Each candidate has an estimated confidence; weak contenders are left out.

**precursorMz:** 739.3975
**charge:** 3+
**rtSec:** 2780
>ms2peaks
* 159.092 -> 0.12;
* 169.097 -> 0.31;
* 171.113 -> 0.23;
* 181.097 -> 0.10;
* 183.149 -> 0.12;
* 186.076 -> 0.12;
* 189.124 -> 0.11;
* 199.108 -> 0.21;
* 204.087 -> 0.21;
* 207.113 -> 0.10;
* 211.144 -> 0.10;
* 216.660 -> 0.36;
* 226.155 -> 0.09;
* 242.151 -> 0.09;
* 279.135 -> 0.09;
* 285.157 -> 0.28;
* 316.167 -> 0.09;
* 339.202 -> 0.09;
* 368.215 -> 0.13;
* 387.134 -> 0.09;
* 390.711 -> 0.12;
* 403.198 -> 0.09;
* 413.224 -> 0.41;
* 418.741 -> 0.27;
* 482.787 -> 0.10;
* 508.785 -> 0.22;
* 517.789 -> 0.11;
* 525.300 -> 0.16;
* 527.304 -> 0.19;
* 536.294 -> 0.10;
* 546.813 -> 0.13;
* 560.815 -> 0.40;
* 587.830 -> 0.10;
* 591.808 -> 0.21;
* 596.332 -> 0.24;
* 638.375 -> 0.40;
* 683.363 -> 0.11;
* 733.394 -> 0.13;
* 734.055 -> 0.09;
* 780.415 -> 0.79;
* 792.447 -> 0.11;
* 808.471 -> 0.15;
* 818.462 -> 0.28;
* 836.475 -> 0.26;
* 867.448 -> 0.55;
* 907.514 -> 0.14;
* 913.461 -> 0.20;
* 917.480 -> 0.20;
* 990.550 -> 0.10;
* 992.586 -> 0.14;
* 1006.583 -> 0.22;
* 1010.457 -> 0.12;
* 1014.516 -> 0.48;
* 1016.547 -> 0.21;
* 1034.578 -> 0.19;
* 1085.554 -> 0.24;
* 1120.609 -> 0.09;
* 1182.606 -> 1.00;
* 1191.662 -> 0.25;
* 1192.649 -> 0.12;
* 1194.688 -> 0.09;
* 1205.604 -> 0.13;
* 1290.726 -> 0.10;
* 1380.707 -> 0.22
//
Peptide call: RQQPKPTPTPAFSPFSQFR-(amid)
Assignment confidence: 99%
Mods: amidation on the C-terminus | Calculated monoisotopic mass: 2215.1651 Da | Intensity explained: 59% | Protein's organism: Hermetia illucens | Order taken from the database: R1-Q3, P4-K5, P8-T9, S16-R19
Assignments:
1182.606	y(10)
780.415	y(6)
867.448	y(7)
1014.516	y(8)
413.224	b(3)
638.375	b(5)
169.097	int(PA)
818.462	b(7)-H2O
418.741	b(7)++
836.475	b(7)
1085.554	y(9)
171.113	int(PT-CO)
1380.707	y(12)
508.785	b(9)-H2O++
1006.583	a(9)
199.108	int(PT)
591.808	y(10)++
1034.578	b(9)
368.215	b(6)++
733.394	prec-H2O+++
390.711	y(6)++
683.363	y(5)
517.789	b(9)++
207.113	b(3)++
536.294	y(4)
181.097	int(PT-H2O)
226.155	int(PK)
403.198	int(PAFS)
316.167	int(PAF)

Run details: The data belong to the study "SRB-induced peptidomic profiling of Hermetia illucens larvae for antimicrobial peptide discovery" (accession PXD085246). The material is from Hermetia illucens. Sample details: material: whole larvae; time: fifth-instar larvae, 24 h after challenge; treatment: untreated control; extract: 8 M urea lysate, ultrafiltration filtrate (peptides). The peptides were analyzed without enzymatic digestion. Instrument: Q Exactive HF-X; fragmentation: HCD.